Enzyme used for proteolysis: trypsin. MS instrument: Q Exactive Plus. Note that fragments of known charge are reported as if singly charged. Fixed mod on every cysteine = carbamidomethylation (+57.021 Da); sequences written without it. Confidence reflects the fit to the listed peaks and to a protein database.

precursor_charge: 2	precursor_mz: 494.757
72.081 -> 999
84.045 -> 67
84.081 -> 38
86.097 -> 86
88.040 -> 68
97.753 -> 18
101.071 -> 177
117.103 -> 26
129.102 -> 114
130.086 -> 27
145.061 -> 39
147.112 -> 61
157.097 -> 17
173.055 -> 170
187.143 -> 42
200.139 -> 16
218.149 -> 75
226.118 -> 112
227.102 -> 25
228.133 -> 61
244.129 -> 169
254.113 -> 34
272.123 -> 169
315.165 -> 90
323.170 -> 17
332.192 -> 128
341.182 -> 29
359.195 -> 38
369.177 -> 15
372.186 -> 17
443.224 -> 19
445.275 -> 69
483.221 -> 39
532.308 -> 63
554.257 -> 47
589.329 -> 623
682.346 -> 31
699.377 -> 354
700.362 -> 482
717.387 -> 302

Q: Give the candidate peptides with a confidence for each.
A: DGVQGSLNAK
Match probability: 0.99

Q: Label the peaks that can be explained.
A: y1 at 147.112 | y2 at 218.149 | y3 at 332.192 | y4 at 445.275 | y5 at 532.308 | y6 at 589.329 | y7 at 717.387 | y7 2+ at 359.195 | b2 at 173.055 | b3 at 272.123 | y1-H2O at 129.102 | y1-NH3 at 130.086 | y2-H2O at 200.139 | y3-NH3 at 315.165 | y7-H2O at 699.377 | y7-NH3 at 700.362 | b3-H2O at 254.113 | a1 at 88.040 | a2 at 145.061 | a3 at 244.129 | internal GV at 157.097 | internal VQ at 228.133 | internal VQGS at 372.186 | Imm-V at 72.081 | Imm-Q-NH3 at 84.045 | Imm-K-NH3 at 84.081 | Imm-L/I at 86.097 | Imm-Q at 101.071

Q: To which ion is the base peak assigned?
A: What appears at m/z 72.081 is Imm-V, namely the immonium ion of valine.

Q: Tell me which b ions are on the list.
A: b2 and b3.

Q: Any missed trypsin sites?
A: It has none.